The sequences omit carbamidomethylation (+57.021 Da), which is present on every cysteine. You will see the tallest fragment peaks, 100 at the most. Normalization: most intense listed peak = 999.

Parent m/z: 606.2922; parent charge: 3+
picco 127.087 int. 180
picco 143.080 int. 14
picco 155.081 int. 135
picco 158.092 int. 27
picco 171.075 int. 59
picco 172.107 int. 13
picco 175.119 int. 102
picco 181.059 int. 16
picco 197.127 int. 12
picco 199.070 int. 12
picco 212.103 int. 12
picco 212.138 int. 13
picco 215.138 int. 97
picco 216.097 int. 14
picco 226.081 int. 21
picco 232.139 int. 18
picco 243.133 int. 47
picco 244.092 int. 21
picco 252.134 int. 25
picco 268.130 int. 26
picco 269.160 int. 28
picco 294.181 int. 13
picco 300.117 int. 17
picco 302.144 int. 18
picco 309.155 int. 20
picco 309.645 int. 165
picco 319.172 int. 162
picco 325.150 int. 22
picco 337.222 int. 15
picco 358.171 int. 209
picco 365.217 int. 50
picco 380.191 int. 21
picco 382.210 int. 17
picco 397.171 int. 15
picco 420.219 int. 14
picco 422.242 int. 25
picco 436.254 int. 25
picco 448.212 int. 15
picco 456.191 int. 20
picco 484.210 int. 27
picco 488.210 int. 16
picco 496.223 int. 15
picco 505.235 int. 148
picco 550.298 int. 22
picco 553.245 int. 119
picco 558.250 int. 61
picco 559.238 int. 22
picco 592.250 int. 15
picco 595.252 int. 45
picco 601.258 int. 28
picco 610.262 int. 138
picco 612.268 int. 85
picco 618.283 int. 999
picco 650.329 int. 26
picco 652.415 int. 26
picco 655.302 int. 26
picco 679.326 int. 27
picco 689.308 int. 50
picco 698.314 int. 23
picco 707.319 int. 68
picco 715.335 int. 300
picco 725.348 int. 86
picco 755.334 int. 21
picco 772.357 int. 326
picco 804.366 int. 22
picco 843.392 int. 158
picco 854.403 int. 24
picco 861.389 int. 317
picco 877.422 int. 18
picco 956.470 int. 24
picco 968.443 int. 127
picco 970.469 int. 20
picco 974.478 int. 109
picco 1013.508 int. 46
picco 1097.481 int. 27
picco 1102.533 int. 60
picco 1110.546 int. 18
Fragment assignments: 175.119 (y1 +R); 232.139 (y2 +G); 319.172 (y3 +S); 448.212 (y4 +E); 505.235 (y5 +G); 618.283 (y6 +P[+15.9949]); 309.645 (y6 2+); 715.335 (y7 +P); 358.171 (y7 2+); 772.357 (y8 +G); 843.392 (y9 +A); 956.470 (y10 +L); 1013.508 (y11 +G); 1110.546 (y12 +P); 155.081 (b2 +GP); 268.130 (b3 +P[+15.9949]); 325.150 (b4 +G); 553.245 (b6 +PM); 610.262 (b7 +G); 707.319 (b8 +P); 804.366 (b9 +P); 861.389 (b10 +G); 974.478 (b11 +L); 1102.533 (b13 +AG); 158.092 (y1-NH3); 302.144 (y3-NH3); 216.097 (y4-NH3 2+); 488.210 (y5-NH3); 601.258 (y6-NH3); 698.314 (y7-NH3); 755.334 (y8-NH3); 592.250 (b7-H2O); 689.308 (b8-H2O); 127.087 (a2); 679.326 (a8); 143.080 (internal P[+15.9949]G-CO); 171.075 (internal P[+15.9949]G); 252.134 (internal GPP); 300.117 (internal P[+15.9949]GE); 309.155 (internal GPPG); 365.217 (internal PPGL); 397.171 (internal PP[+15.9949]GE); 436.254 (internal PPGLA); 456.191 (internal P[+15.9949]GPMG); 496.223 (internal PP[+15.9949]GPM)
Call: GPP[+15.9949]GPMGPPGLAGPP[+15.9949]GESGR
Confidence: 55%
Next best: GPPGPM[+15.9949]GPPGLAGPP[+15.9949]GESGR, 10%

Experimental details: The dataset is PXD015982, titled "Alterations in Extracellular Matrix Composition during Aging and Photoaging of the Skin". Biological source: Homo sapiens. Recorded for this sample: material: skin, inner arm (sun-protected). enzyme=trypsin. Mass spectrometer: LTQ Orbitrap Velos.